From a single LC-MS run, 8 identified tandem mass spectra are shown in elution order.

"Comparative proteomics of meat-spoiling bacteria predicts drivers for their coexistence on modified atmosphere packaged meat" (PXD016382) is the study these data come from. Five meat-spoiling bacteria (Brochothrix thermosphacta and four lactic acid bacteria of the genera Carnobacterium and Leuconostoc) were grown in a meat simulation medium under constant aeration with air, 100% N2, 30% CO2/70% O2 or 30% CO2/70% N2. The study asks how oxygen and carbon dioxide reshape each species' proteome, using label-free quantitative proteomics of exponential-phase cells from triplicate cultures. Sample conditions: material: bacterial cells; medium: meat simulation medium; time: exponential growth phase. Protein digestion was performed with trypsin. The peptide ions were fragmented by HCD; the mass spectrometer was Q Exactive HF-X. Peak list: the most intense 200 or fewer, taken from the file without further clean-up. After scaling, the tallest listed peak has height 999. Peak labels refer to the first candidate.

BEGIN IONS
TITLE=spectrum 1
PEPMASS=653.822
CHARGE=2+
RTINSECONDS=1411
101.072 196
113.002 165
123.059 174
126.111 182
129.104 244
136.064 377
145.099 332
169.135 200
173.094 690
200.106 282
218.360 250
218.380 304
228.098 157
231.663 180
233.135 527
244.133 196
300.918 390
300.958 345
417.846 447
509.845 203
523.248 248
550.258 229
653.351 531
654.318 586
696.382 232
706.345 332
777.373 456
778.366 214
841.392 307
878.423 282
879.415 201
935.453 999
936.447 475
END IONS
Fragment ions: 935.453 y9+, 173.094 b2+, 777.373 y7+, 145.099 a2+, 706.345 y6+, 878.423 y8+, 523.248 y10-H2O++, 101.072 Q immonium, 244.133 b3+
Candidates:
1. TAAQGTAANNTMR | 0.90
Elemental formula: C50H87N19O20S; Measured neutral mass: 1305.629 Da

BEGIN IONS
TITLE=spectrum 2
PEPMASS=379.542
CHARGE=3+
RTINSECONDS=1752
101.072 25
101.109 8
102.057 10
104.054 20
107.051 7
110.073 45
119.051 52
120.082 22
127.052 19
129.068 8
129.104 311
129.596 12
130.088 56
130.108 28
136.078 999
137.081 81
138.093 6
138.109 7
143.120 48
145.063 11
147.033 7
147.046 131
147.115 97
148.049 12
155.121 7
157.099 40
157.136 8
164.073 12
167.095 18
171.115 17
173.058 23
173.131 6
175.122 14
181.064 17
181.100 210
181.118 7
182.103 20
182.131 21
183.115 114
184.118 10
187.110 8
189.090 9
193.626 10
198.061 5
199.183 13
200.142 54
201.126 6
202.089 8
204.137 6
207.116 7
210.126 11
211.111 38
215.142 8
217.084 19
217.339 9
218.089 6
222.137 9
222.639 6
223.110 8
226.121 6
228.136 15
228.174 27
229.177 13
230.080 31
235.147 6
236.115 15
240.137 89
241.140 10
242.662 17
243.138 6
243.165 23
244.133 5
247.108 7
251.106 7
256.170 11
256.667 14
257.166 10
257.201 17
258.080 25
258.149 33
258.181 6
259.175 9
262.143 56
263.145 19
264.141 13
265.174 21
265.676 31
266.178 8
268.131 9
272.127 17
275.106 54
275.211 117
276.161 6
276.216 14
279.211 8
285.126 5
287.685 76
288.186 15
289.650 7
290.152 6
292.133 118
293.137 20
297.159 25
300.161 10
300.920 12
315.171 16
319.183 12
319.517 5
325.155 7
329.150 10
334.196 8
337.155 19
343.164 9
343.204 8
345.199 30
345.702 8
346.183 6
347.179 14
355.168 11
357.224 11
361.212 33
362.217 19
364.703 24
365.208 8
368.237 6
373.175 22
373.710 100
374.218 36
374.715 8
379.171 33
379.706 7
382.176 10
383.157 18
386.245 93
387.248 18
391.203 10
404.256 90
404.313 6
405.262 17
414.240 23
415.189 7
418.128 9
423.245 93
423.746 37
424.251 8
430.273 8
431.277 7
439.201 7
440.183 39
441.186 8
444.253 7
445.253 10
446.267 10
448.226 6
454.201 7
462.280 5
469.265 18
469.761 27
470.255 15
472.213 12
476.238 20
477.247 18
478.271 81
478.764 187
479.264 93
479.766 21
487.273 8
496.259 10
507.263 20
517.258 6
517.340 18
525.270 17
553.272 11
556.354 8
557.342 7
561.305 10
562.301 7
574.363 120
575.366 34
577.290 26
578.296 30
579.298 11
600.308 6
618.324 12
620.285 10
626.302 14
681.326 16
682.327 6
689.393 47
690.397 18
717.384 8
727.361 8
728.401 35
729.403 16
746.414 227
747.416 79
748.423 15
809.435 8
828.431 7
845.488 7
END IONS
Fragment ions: 136.078 Y immonium, 129.104 y1-H2O+, 746.414 y7+, 478.764 y9-NH3++, 574.363 y5+, 292.133 b2+, 275.211 y2+, 373.710 y7++, 147.115 y1+, 423.245 y8++, 386.245 y3-H2O+, 479.264 y9-NH3++ iso1, 404.256 y3+, 240.137 int. EK-H2O, 478.271 y9-H2O++, 137.081 Y immonium iso1, 747.416 y7+ iso1, 287.685 y5++, 130.088 y1-NH3+, 200.142 int. QV-CO, 275.106 b2-NH3+, 143.120 int. GI-CO, 689.393 y6+, 157.099 int. VG, 423.746 y8++ iso1, 728.401 y7-H2O+, 575.366 y5+ iso1, 258.149 int. EK, 230.080 int. GDG, 345.199 y6++, 130.108 y1-H2O+ iso1, 101.072 Q immonium, 364.703 y7-H2O++, 173.058 int. GD, 414.240 y8-H2O++, 479.766 y9-NH3++ iso2, 293.137 b2+ iso1, 517.340 y4+, 690.397 y6+ iso1, 387.248 y3-H2O+ iso1, 257.201 y2-H2O+, 171.115 int. GI, 405.262 y3+ iso1, 272.127 int. VGD, 729.403 y7-H2O+ iso1, 288.186 y5++ iso1, 228.136 int. QV, 748.423 y7+ iso2, 276.216 y2+ iso1, 264.141 a2+, 129.596 y2-NH3++, 145.063 int. GD-CO, 300.161 int. GIE, 329.150 int. VGDG, 241.140 int. EK-H2O iso1, 102.057 E immonium, 391.203 b3+, 193.626 y3-H2O++, 343.164 int. GDGI, 259.175 y4++, 215.142 int. IE-CO, 365.208 y7-H2O++ iso1, 556.354 y5-H2O+, 345.702 y6++ iso1, 424.251 y8++ iso2, 487.273 y9++, 101.109 K immonium, 138.109 y2++, 557.342 y5-NH3+, 845.488 y8+, 415.189 int. DGIE, 243.138 int. IE, 448.226 b4+, 258.181 y2-NH3+
Candidates:
1. YQVGDGIEKK | 0.99
Elemental formula: C50H81N13O17; Measured neutral mass: 1135.604 Da

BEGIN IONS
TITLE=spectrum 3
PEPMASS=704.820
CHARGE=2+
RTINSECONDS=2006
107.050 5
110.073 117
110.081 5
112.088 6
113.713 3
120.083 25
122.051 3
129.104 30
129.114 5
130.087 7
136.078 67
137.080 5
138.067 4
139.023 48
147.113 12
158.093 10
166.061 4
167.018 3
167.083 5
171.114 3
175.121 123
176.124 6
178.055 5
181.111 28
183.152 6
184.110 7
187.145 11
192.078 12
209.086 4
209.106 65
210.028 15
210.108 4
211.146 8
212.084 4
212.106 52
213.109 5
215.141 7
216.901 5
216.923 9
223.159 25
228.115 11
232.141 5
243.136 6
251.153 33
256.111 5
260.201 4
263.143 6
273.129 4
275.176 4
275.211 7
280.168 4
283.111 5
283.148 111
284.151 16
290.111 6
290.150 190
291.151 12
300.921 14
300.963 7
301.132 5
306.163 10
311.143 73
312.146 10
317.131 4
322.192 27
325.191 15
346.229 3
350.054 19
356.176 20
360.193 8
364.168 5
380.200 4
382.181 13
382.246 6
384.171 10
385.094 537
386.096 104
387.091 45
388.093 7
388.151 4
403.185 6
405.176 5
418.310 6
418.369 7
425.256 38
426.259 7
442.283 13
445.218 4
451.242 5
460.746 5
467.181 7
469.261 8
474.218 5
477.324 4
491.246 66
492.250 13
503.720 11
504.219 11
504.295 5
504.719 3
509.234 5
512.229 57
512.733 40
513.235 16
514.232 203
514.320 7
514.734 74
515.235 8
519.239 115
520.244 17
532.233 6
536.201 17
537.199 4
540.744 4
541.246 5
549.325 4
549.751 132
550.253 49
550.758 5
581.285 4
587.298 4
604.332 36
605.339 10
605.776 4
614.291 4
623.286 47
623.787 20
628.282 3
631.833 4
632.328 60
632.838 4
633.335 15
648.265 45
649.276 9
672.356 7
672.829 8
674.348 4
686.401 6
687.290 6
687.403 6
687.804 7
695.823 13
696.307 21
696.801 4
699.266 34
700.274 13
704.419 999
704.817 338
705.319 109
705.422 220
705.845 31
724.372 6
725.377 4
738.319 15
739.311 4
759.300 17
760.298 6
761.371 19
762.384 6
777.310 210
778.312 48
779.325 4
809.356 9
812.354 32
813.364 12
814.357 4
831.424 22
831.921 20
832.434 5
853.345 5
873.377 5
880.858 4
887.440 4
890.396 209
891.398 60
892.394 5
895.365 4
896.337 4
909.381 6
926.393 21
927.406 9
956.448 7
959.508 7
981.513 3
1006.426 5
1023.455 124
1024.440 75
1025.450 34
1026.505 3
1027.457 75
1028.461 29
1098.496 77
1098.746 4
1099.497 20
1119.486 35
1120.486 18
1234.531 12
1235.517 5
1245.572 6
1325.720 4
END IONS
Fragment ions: 704.817 prec++, 777.310 y6+, 890.396 y7+, 514.232 y8++, 290.150 y2+, 549.751 y9++, 175.121 y1+, 110.073 H immonium, 519.239 b4+, 283.148 a2+, 705.319 prec++ iso1, 1098.496 y9+, 1027.457 y8+, 514.734 y8++ iso1, 311.143 b2+, 136.078 Y immonium, 491.246 a4+, 209.106 int. AH, 891.398 y7+ iso1, 632.328 b5+, 550.253 y9++ iso1, 778.312 y6+ iso1, 623.286 y10++, 648.265 y5+, 604.332 a5+, 1119.486 b9+, 251.153 int. HI, 1028.461 y8+ iso1, 181.111 int. AH-CO, 322.192 int. AHI, 120.083 F immonium, 223.159 int. HI-CO, 696.307 prec-NH3++, 623.787 y10++ iso1, 1099.497 y9+ iso1, 356.176 int. FAH, 761.371 b6+, 1120.486 b9+ iso1, 520.244 b4+ iso1, 759.300 y6-H2O+, 284.151 a2+ iso1, 633.335 b5+ iso1, 382.181 b3+, 492.250 a4+ iso1, 291.151 y2+ iso1, 312.146 b2+ iso1, 605.339 a5+ iso1, 158.093 y1-NH3+, 515.235 y8++ iso2, 469.261 int. FAHI, 215.141 int. IE-CO, 176.124 y1+ iso1, 760.298 y6-H2O+ iso1, 112.088 R-NH3 immonium, 1245.572 y10+, 243.136 int. IE, 129.114 R immonium, 550.758 y9++ iso2, 364.168 b3-H2O+, 873.377 y7-NH3+, 405.176 y3+, 541.246 y9-H2O++ iso1, 892.394 y7+ iso2, 137.080 Y immonium iso1, 388.151 y3-NH3+, 540.744 y9-H2O++, 380.200 int. HIE, 210.108 int. AH iso1
Candidates:
1. YFAHIEENDDR | 0.99
Elemental formula: C61H85N17O22; Species: Leuconostoc gelidum; Measured neutral mass: 1407.625 Da

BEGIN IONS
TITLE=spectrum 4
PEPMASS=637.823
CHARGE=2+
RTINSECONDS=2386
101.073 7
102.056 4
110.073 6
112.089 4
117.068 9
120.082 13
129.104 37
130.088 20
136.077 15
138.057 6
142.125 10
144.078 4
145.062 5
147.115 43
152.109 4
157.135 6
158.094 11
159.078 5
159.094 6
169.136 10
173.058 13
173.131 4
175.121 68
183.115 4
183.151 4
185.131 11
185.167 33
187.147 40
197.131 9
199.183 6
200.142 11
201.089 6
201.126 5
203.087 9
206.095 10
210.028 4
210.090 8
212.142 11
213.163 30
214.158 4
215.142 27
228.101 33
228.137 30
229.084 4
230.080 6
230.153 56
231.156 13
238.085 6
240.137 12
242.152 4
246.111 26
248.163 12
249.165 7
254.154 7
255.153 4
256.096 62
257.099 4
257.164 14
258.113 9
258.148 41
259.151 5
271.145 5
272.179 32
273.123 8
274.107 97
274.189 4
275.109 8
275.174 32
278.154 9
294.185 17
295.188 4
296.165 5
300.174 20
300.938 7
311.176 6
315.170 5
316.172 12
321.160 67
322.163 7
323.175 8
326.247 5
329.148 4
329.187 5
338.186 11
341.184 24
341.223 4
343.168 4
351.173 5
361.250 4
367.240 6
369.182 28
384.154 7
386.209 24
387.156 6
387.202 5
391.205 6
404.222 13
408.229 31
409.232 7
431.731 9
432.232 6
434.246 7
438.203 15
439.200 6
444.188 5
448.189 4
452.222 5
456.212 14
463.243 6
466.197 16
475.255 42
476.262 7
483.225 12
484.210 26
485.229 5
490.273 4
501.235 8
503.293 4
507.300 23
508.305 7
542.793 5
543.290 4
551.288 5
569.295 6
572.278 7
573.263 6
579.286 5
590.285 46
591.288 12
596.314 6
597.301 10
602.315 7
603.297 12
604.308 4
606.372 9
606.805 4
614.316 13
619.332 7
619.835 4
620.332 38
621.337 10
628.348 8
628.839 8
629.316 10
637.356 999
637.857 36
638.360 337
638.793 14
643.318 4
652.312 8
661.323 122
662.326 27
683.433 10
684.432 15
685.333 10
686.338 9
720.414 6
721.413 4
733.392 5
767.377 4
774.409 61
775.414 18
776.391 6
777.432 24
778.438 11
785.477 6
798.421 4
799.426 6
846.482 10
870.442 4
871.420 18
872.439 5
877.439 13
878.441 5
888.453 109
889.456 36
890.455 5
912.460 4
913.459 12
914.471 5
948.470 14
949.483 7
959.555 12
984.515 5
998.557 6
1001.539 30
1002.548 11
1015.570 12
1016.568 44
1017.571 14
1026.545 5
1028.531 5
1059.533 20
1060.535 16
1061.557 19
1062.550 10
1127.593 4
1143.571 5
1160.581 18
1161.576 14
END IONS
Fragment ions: 661.323 y6+, 888.453 y8+, 274.107 b3+, 256.096 b3-H2O+, 774.409 y7+, 590.285 y5+, 147.115 y1+, 475.255 y4+, 258.148 y2-NH3+, 187.147 int. TL-CO, 129.104 y1-H2O+, 889.456 y8+ iso1, 275.174 y2+, 228.137 int. LN, 1001.539 y9+, 369.182 b4-H2O+, 215.142 int. TL, 662.326 y6+ iso1, 484.210 b5-NH3+, 246.111 a3+, 386.209 y3-H2O+, 130.088 y1-NH3+, 775.414 y7+ iso1, 871.420 b9+, 257.164 y2-H2O+, 173.058 b2+, 614.316 b6+, 404.222 y3+, 483.225 b5-H2O+, 591.288 y5+ iso1, 185.131 int. LA, 200.142 int. LN-CO, 1002.548 y9+ iso1, 597.301 b6-NH3+, 197.131 int. TL-H2O, 258.113 int. EQ, 501.235 b5+, 275.109 b3+ iso1, 572.278 y5-H2O+, 101.073 Q immonium, 476.262 y4+ iso1, 311.176 int. TLN-H2O, 573.263 y5-NH3+, 596.314 b6-H2O+, 387.156 int. ADAE, 157.135 int. LA-CO, 201.089 int. AE, 542.793 y10-H2O++, 329.187 int. TLN, 984.515 y9-NH3+, 259.151 y2-NH3+ iso1, 159.078 int. GT, 890.455 y8+ iso2, 145.062 a2+, 102.056 E immonium, 643.318 y6-H2O+, 257.099 b3-H2O+ iso1, 329.148 int. AEQ, 341.223 int. LNL, 543.290 y10-H2O++ iso1, 870.442 y8-H2O+
Candidates:
1. DGTLNLADAEQK | 0.99
Elemental formula: C52H87N15O22; Species: Leuconostoc gelidum; Measured neutral mass: 1273.631 Da

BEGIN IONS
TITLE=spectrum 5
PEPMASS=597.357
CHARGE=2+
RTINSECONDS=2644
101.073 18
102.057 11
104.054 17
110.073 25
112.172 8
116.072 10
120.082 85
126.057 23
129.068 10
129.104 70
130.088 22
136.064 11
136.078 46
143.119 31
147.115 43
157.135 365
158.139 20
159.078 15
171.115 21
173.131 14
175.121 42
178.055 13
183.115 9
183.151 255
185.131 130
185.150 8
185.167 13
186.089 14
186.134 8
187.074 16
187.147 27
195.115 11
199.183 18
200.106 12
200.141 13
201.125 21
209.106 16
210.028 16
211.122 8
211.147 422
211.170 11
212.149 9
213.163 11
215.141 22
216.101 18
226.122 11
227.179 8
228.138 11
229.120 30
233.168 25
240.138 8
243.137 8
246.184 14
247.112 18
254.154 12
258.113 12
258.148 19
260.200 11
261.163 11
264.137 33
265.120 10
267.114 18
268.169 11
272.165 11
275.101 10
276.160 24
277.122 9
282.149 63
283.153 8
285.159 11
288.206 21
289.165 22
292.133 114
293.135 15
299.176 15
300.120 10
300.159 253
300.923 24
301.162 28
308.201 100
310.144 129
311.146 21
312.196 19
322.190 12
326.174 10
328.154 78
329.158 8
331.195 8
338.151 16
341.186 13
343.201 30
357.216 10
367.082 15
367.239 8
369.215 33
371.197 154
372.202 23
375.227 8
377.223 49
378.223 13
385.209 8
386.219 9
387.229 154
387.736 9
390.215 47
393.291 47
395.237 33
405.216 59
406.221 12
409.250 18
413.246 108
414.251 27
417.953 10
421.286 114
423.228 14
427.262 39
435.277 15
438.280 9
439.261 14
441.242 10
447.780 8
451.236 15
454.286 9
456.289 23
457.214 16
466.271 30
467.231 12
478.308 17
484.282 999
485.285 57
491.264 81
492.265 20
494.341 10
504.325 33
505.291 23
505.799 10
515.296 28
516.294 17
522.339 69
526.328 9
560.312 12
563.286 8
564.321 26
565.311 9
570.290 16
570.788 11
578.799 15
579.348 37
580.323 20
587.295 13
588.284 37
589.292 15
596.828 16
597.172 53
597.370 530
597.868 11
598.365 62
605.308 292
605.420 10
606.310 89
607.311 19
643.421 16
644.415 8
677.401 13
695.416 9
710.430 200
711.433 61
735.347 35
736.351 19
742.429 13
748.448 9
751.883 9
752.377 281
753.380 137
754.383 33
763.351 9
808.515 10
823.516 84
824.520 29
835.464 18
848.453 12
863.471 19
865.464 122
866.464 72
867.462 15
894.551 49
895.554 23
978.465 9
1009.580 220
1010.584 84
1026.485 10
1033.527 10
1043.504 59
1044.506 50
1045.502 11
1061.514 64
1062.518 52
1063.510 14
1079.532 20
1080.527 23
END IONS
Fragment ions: 484.282 b5+, 157.135 a2+, 300.159 b3+, 1009.580 y9+, 710.430 y6+, 371.197 b4+, 185.131 b2+, 413.246 int. IDAI, 1010.584 y9+ iso1, 823.516 y7+, 129.104 y1-H2O+, 282.149 b3-H2O+, 711.433 y6+ iso1, 485.285 b5+ iso1, 894.551 y8+, 147.115 y1+, 466.271 b5-H2O+, 229.120 int. ID, 343.201 a4+, 824.520 y7+ iso1, 301.162 b3+ iso1, 515.296 b10-H2O++, 414.251 int. IDAI iso1, 110.073 H immonium, 276.160 y2+, 372.202 b4+ iso1, 456.289 a5+, 505.291 y9++, 895.554 y8+ iso1, 130.088 y1-NH3+, 201.125 int. ID-CO, 580.323 y5-NH3+, 158.139 a2+ iso1, 258.148 y2-H2O+, 199.183 int. IL-CO, 267.114 int. HE, 209.106 int. AH, 187.074 int. DA, 338.151 int. AHE, 299.176 y5++, 159.078 int. DA-CO, 451.236 int. IAHE, 435.277 int. LIAH, 439.261 y8-NH3++, 322.190 int. IAH, 467.231 y4-NH3+, 102.057 E immonium, 272.165 a3+, 447.780 y8++, 227.179 int. IL, 283.153 b3-H2O+ iso1
Candidates:
1. AIDAILIAHEK | 0.99
Elemental formula: C54H92N14O16; Measured neutral mass: 1192.699 Da

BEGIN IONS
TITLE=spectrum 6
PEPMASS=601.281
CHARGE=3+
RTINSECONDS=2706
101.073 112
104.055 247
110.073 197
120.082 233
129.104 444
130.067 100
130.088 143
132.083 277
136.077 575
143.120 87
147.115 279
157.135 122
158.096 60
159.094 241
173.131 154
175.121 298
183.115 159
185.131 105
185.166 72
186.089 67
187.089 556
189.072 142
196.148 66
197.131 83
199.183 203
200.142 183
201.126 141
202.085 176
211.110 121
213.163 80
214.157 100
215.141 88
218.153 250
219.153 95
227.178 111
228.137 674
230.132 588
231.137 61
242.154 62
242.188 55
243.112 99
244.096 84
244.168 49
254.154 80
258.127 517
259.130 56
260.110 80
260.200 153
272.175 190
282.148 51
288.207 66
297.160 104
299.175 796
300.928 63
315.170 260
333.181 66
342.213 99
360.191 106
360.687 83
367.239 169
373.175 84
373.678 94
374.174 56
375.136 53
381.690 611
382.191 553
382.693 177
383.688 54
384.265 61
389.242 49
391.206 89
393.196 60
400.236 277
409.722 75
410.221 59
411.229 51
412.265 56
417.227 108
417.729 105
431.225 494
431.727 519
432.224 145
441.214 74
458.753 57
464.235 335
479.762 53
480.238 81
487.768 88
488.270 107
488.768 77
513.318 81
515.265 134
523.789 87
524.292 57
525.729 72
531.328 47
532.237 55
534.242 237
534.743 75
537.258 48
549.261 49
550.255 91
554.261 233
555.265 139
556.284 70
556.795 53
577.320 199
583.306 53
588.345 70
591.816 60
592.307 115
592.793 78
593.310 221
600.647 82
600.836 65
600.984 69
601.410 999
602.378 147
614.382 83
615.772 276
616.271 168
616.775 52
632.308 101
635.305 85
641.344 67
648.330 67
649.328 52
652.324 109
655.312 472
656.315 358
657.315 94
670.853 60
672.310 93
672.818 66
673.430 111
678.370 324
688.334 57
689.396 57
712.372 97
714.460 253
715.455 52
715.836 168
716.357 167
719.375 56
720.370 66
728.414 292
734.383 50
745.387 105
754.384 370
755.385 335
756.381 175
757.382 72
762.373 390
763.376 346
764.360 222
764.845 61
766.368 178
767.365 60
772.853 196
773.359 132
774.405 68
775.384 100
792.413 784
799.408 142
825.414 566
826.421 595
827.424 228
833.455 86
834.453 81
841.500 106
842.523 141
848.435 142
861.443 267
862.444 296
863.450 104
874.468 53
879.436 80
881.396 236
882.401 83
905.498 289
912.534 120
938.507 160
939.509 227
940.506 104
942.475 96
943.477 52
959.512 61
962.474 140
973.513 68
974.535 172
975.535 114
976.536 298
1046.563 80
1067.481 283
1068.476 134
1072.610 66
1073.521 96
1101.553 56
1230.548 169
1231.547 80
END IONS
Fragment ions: 230.132 a2+, 136.077 Y immonium, 258.127 b2+, 175.121 y1+, 1067.481 y8+, 400.236 y3+, 615.772 y9++, 315.170 int. NSL, 159.094 W immonium, 534.242 y8++, 881.396 y7+, 110.073 H immonium, 772.853 y12++, 272.175 y2+, 766.368 y6+, 1230.548 y9+, 616.271 y9++ iso1, 715.836 y11++, 1068.476 y8+ iso1, 515.265 y4+, 773.359 y12++ iso1, 101.073 Q immonium, 652.324 y5+, 297.160 int. NSL-H2O, 635.305 y5-NH3+, 882.401 y7+ iso1, 1231.547 y9+ iso1, 534.743 y8++ iso1, 525.729 y8-NH3++, 231.137 a2+ iso1, 767.365 y6+ iso1, 158.096 y1-NH3+, 259.130 b2+ iso1, 383.688 y6++, 616.775 y9++ iso2
Candidates:
1. AWNSLYWDNHDQPR | 0.99
Elemental formula: C81H108N24O24; Measured neutral mass: 1800.821 Da

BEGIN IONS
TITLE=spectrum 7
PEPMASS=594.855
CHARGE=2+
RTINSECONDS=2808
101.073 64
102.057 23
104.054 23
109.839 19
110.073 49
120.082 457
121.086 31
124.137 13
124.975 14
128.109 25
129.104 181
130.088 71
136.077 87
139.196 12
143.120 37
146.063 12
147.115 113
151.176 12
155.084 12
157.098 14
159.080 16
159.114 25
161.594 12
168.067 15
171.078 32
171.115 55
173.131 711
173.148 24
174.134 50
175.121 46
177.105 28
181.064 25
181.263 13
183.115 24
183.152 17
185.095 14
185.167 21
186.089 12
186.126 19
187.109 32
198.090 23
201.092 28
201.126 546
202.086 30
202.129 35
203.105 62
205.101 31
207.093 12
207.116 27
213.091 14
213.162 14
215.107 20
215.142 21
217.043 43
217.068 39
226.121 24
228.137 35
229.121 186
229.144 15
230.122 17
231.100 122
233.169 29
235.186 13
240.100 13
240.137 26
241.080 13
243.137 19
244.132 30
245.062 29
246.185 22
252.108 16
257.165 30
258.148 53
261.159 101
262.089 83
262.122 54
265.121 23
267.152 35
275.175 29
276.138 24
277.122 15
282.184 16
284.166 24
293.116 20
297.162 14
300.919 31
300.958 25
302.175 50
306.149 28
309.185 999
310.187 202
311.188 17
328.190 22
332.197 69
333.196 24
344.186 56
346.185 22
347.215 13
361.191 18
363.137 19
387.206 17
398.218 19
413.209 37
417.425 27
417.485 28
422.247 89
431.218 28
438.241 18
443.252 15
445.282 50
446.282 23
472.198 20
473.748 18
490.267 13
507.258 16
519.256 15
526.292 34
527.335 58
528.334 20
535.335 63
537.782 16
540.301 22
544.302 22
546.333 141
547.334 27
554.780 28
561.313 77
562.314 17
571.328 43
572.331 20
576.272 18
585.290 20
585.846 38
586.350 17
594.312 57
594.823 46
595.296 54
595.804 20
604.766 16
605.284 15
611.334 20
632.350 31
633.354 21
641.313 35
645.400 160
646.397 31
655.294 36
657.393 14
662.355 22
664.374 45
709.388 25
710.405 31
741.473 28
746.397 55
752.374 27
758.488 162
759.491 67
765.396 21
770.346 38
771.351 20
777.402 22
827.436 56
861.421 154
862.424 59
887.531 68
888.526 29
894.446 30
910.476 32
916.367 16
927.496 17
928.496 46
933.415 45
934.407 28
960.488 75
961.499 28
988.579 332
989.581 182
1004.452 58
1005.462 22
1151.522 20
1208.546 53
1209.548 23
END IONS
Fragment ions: 173.131 a2+, 201.126 b2+, 988.579 y9+, 989.581 y9+ iso1, 129.104 y1-H2O+, 758.488 y7+, 645.400 y6+, 546.333 y5+, 147.115 y1+, 261.159 y2+, 130.088 y1-NH3+, 332.197 y3+, 887.531 y8+, 759.491 y7+ iso1, 344.186 int. TEL, 302.175 b3+, 174.134 a2+ iso1, 445.282 y4+, 585.846 prec-H2O++, 413.209 b4-H2O+, 202.129 b2+ iso1, 526.292 b5-H2O+, 244.132 y2-NH3+, 431.218 b4+, 547.334 y5+ iso1, 183.115 b2-H2O+, 284.166 b3-H2O+, 446.282 y4+ iso1, 102.057 E immonium, 544.302 b5+, 586.350 prec-H2O++ iso1, 443.252 int. VTEL
Candidates:
1. TVTELVTLANK | 0.99
Elemental formula: C52H93N13O18; Measured neutral mass: 1187.695 Da
Probable second peptide in the scan: IGGFVTGFAYENENHK/3 at m/z 594.96, with 171.115 b2+, 228.137 b3+, 398.218 y3+, 632.350 b7+, 933.415 y7+, 1004.452 y8+, 1151.522 y9+, 1208.546 y10+

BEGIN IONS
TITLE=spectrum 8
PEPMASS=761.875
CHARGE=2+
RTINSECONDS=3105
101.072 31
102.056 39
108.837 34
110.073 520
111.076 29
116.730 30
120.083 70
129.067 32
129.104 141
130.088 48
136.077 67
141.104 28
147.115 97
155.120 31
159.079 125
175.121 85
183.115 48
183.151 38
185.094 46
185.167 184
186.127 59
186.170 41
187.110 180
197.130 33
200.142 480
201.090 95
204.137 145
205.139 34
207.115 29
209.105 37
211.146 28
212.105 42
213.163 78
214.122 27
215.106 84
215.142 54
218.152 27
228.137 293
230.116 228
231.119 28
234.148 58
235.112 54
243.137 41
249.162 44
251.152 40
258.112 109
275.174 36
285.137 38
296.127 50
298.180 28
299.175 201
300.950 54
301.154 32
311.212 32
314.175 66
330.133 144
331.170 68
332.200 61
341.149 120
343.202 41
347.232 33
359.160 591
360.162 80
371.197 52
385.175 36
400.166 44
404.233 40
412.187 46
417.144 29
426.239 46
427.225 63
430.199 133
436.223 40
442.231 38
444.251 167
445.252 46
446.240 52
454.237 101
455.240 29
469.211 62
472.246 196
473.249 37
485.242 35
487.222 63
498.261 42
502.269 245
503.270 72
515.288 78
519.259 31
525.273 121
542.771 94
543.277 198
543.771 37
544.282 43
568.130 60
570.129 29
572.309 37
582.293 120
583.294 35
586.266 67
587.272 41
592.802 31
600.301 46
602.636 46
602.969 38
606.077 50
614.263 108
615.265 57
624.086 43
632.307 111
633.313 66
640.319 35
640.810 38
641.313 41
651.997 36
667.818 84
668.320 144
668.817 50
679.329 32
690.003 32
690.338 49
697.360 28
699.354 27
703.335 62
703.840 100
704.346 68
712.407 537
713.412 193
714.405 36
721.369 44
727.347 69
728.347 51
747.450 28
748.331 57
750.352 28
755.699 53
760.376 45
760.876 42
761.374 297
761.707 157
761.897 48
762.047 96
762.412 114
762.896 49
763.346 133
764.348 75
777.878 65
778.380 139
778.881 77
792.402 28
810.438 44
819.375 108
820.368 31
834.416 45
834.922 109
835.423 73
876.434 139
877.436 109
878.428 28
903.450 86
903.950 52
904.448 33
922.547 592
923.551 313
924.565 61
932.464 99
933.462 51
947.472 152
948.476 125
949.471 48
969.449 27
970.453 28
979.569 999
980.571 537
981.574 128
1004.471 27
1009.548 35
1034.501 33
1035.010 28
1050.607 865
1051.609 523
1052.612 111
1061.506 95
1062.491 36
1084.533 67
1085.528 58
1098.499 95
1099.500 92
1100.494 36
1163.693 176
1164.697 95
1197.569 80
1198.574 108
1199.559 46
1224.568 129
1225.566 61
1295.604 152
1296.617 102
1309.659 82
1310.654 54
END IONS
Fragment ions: 200.142 a2+, 228.137 b2+, 299.175 b3+, 1295.604 y11+, 129.104 y1-H2O+, 1224.568 y10+, 819.375 y7+, 1296.617 y11+ iso1, 932.464 y8+, 147.115 y1+, 1061.506 y9+, 136.077 Y immonium, 1225.566 y10+ iso1, 748.331 y6+, 933.462 y8+ iso1, 130.088 y1-NH3+, 404.233 y3+, 102.056 E immonium, 519.259 y4+, 1004.471 b9+, 218.152 y2+
Candidates:
1. NIAYELANDDWAK | 0.90
Elemental formula: C68H99N17O23; Species: Leuconostoc gelidum; Measured neutral mass: 1521.735 Da
Probable second peptide in the scan: DVDFHLGNAEVHALMGENGAGK/3 at m/z 761.04, with 204.137 y2+, 215.106 b2+, 275.174 y3+, 330.133 b3+, 446.240 y5+, 614.263 b5+, 632.307 y7+, 727.347 b6+, 763.346 y8+, 876.434 y9+, 947.472 y10+, 969.449 b9+, 1084.533 y11+, 1098.499 b10+, 1197.569 b11+